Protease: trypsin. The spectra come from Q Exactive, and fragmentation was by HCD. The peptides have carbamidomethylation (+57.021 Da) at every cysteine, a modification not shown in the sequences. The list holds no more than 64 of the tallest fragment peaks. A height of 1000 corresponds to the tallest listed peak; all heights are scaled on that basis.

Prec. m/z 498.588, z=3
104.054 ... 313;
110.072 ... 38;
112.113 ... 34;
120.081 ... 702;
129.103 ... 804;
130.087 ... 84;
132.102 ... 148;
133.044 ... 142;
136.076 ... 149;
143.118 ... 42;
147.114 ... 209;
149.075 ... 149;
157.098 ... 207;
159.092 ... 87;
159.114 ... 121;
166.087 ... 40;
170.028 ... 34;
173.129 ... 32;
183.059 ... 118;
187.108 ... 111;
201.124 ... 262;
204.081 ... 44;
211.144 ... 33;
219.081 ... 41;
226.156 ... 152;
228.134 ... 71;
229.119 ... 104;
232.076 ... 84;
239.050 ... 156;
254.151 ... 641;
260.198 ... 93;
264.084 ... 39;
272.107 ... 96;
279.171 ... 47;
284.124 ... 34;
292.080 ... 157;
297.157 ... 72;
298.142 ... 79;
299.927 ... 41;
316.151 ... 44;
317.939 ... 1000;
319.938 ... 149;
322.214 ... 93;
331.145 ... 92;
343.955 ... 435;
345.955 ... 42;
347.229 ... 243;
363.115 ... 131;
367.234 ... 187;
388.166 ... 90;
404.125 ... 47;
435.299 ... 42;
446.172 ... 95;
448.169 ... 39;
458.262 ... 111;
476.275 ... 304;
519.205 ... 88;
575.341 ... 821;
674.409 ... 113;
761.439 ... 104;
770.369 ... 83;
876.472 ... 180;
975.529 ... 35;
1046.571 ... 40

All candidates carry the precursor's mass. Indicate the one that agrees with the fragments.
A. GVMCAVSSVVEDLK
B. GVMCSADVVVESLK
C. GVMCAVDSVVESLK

C, which is GVMCAVDSVVESLK. Matched ions (b and y): 8 for A, 9 for B and 13 for C.

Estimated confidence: 99%
Fragment ions: imm(M) = 104.05, a2 = 129.10, y1-NH3 = 130.09, imm(C(cam)) = 133.04, y1 = 147.11, b2 = 157.10, y2 = 260.20, y5-H2O²⁺ = 279.17, VES-H2O internal = 298.14, VES internal = 316.15, CAV internal = 331.15, y3 = 347.23, MCA internal = 363.12, CAVD internal = 446.17, b4 = 448.17, y4-H2O = 458.26, y4 = 476.28, b5 = 519.21, y5 = 575.34, y6 = 674.41, y7 = 761.44, y8 = 876.47, y9 = 975.53, y10 = 1046.57